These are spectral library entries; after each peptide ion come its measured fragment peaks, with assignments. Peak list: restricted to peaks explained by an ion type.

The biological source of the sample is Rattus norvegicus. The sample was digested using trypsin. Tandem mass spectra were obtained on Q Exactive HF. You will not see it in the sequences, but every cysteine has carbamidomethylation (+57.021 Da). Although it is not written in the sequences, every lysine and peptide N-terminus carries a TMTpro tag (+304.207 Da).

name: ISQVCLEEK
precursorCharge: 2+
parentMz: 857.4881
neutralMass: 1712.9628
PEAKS
[305.215, 6] (cleaved tag)
[390.304, 6] (a(1)+)
[418.299, 13] (b(1)+)
[451.320, 8] (y(1)+)
[505.331, 4] (b(2)+)
[580.363, 6] (y(2)+)
[605.394, 2] (a(3)+)
[615.378, 2] (b(3)-H2O+)
[633.390, 8] (b(3)+)
[691.394, 1] (y(3)-H2O+)
[704.463, 2] (a(4)+)
[709.406, 5] (y(3)+)
[732.458, 9] (b(4)+)
[822.491, 5] (y(4)+)
[848.486, 2] (parent-H2O++)
[864.494, 1] (a(5)+)
[892.488, 6] (b(5)+)
[977.578, 1] (a(6)+)
[982.521, 10] (y(5)+)
[1005.573, 5] (b(6)+)
[1081.589, 4] (y(6)+)
[1134.616, 6] (b(7)+)
[1209.648, 2] (y(7)+)
[1263.659, 6] (b(8)+)
[1296.680, 11] (y(8)+)
[1713.972, 100] (parent+)
$$$$
Match confidence: firm

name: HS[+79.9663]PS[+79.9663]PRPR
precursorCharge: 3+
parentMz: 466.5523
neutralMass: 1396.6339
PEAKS
[110.071, 36] (immonium H)
[112.087, 11] (immonium R-NH3)
[157.108, 10] (y(1)-H2O+)
[158.092, 6] (y(1)-NH3+)
[175.119, 38] (y(1)+)
[221.640, 9] (b(1)++)
[254.161, 10] (y(2)-H2O+)
[255.145, 5] (y(2)-NH3+)
[256.150, 5] (b(2)-H3PO4++)
[272.171, 25] (y(2)+)
[297.677, 5] (y(5)-H3PO4++)
[305.214, 17] (cleaved tag)
[433.892, 11] (parent-H3PO4+++)
[442.273, 11] (b(1)+)
[508.298, 9] (y(4)-NH3+)
[511.294, 61] (b(2)-H3PO4+)
[525.325, 100] (y(4)+)
[594.346, 6] (y(5)-H3PO4+)
[691.399, 73] (y(6)-H3PO4+)
$$$$
Match confidence: firm

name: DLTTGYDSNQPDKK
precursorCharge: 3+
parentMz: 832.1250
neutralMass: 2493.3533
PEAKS
[136.076, 5] (immonium Y)
[305.214, 7] (cleaved tag)
[420.241, 16] (b(1)+)
[451.320, 9] (y(1)+)
[533.326, 7] (b(2)+)
[634.373, 11] (b(3)+)
[735.421, 8] (b(4)+)
[774.431, 3] (b(5)-H2O+)
[792.443, 10] (b(5)+)
[883.622, 18] (y(2)+)
[927.511, 3] (a(6)+)
[955.506, 8] (b(6)+)
[998.649, 3] (y(3)+)
[1070.533, 20] (b(7)+)
[1095.702, 44] (y(4)+)
[1206.736, 5] (y(5)-NH3+)
[1223.760, 4] (y(5)+)
[1271.609, 8] (b(9)+)
[1337.804, 3] (y(6)+)
[1371.673, 2] (a(10)+)
[1399.667, 12] (b(10)+)
[1424.836, 15] (y(7)+)
[1539.864, 4] (y(8)+)
[1611.746, 6] (b(12)+)
[1759.948, 4] (y(10)+)
[1860.994, 4] (y(11)+)
[1962.048, 4] (y(12)+)
[2044.047, 4] (b(13)+)
[2075.130, 5] (y(13)+)
[2494.361, 100] (parent+)
$$$$
Match confidence: firm